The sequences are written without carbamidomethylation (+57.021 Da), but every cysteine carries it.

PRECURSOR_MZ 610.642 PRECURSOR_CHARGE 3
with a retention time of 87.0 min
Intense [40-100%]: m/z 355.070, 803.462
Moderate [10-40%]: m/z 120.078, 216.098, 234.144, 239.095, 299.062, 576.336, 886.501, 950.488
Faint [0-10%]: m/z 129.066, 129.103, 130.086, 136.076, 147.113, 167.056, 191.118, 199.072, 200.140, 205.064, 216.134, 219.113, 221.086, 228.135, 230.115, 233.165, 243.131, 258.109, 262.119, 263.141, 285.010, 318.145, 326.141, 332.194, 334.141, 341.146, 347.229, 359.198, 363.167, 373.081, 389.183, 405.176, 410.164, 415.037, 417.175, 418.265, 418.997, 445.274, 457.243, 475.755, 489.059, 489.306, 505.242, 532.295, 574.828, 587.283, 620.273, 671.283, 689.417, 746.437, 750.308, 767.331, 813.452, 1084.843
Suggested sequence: TNFAADFLM(+15.99)GGISAAISK (99%)
Chemical formula: C81H128N20O26S
Calculated mass: 1828.9029 Da
Explained intensity: 54%
Bonds covered: 15 of 17
Protein: ADP/ATP translocase (PF3D7_1037300, Q8IJ34)
Taxon: Plasmodium falciparum
Observed mass: 1828.904 Da
Order not shown by the fragments: T1-N2
Assignments: immonium F 120.078 | y1-H2O 129.103 | y1-NH3 130.086 | y1 147.113 | int(FA-CO) 191.118 | b2-NH3 199.072 | int(M(+15.99)G) 205.064 | b2 216.098 | y2-H2O 216.134 | int(FA) 219.113 | int(GGI) 228.135 | int(SAA) 230.115 | y2 234.144 | int(AAD) 258.109 | int(NF) 262.119 | int(ADF) 334.141 | y3 347.229 | b3 363.167 | int(FAAD) 405.176 | b4-NH3 417.175 | y4 418.265 | y10++ 475.755 | y5 489.306 | b5 505.242 | y11++ 532.295 | y6 576.336 | b6 620.273 | y7 689.417 | y8 746.437 | b7-NH3 750.308 | b7 767.331 | y9 803.462 | y10-CH4SO 886.501 | y10 950.488

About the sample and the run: The sample was prepared from Plasmodium falciparum 3D7. Saponin-lysed parasites; YnMyr-labelled proteins clicked to AzTB biotin, neutravidin-enriched, reduced, alkylated, on-bead trypsin digested, StageTip desalted; nanoLC C18 50 cm, Q Exactive DDA HCD, label-free quantification. The sample: strain: 3D7; material: schizont-stage parasites (saponin-lysed infected erythrocytes); treatment: vehicle (DMSO); time: 11 hours labelling, 34 to 45 hours post-invasion; medium: RPMI 1640 with Albumax II; extract: YnMyr-labelled proteins, neutravidin enriched. Digestion: trypsin. The data come from Q Exactive.